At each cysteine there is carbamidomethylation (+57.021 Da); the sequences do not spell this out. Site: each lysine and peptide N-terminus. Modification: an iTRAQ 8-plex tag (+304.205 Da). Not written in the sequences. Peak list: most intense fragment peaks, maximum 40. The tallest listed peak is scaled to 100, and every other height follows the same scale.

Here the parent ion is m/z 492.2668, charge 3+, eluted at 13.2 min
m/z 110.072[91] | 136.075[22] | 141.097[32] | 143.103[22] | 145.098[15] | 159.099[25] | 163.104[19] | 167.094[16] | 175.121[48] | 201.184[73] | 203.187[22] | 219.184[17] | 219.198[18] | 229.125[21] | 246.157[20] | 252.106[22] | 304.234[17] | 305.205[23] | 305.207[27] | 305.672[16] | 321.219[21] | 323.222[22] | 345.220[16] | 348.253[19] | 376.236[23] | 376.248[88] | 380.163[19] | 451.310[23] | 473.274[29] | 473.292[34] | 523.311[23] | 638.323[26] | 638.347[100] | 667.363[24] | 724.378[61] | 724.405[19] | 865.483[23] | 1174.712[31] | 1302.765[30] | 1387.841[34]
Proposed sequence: AFDLGGHQVAR
Reliability: 99%
Chemical formula: C58[13C]7H103N20[15N]O18 | Error: -14.2 ppm | Bonds covered: 10 of 10 | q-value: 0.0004 | Order taken from the database: none
Fragment matches:
m/z 110.072[91] <imm(H)> | 136.075[22] <unknown> | 141.097[32] <unknown> | 143.103[22] <unknown> | 145.098[15] <unknown> | 159.099[25] <unknown> | 163.104[19] <unknown> | 167.094[16] <unknown> | 175.121[48] <y1> | 201.184[73] <unknown> | 203.187[22] <unknown> | 219.184[17] <unknown> | 219.198[18] <unknown> | 229.125[21] <y2-NH3> | 246.157[20] <y2> | 252.106[22] <unknown> | 304.234[17] <unknown> | 305.205[23] <unknown> | 305.207[27] <unknown> | 305.672[16] <y5++> | 321.219[21] <unknown> | 323.222[22] <unknown> | 345.220[16] <y3> | 348.253[19] <a1> | 376.236[23] <unknown> | 376.248[88] <b1> | 380.163[19] <unknown> | 451.310[23] <unknown> | 473.274[29] <unknown> | 473.292[34] <y4> | 523.311[23] <b2> | 638.323[26] <unknown> | 638.347[100] <b3> | 667.363[24] <y6> | 724.378[61] <y7> | 724.405[19] <unknown> | 865.483[23] <b6> | 1174.712[31] <unknown> | 1302.765[30] <unknown> | 1387.841[34] <unknown>

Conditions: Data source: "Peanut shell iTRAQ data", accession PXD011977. Sample: Arachis hypogaea. Experimental condition: run type: fraction series; material: shell; extract: high-pH reversed-phase peptide fraction; itraq channels: mixed treatment conditions. Proteins were digested with trypsin. MS used: TripleTOF 5600.